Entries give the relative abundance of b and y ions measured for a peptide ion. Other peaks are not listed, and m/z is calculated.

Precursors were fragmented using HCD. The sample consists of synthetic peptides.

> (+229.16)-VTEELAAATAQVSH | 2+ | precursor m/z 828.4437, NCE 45
156.077 : 750 [y1],
243.109 : 300 [y2],
329.239 : 240 [b1],
342.177 : 30 [y3],
430.286 : 120 [b2],
559.329 : 290 [b3],
688.371 : 1000 [b4],
801.456 : 570 [b5],
872.493 : 450 [b6],
943.530 : 210 [b7],
1014.567 : 70 [b8],
1115.615 : 10 [b9]

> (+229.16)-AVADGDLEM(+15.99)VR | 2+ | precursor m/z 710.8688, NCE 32
175.119 : 357 [y1],
274.187 : 107 [y2],
301.207 : 500 [b1],
400.276 : 357 [b2],
421.223 : 71 [y3],
471.313 : 179 [b3],
586.340 : 750 [b4],
643.361 : 107 [b5],
663.349 : 250 [y5],
758.388 : 1000 [b6],
835.398 : 214 [y7],
871.472 : 214 [b7],
950.425 : 36 [y8],
1000.515 : 322 [b8],
1021.462 : 71 [y9],
1120.530 : 71 [y10],
1147.550 : 71 [b9],
1246.619 : 36 [b10]

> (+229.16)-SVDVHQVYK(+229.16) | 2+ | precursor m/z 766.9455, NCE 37
317.202 : 280 [b1],
376.276 : 440 [y1],
384.216 : 30 [b5^2],
416.271 : 140 [b2],
448.245 : 70 [b6^2],
452.266 : 40 [y5^2],
531.298 : 1000 [b3],
539.339 : 450 [y2],
630.366 : 370 [b4],
638.407 : 310 [y3],
766.466 : 790 [y4],
895.484 : 260 [b6],
903.525 : 300 [y5],
994.552 : 170 [b7],
1002.593 : 170 [y6],
1117.620 : 70 [y7],
1157.615 : 60 [b8]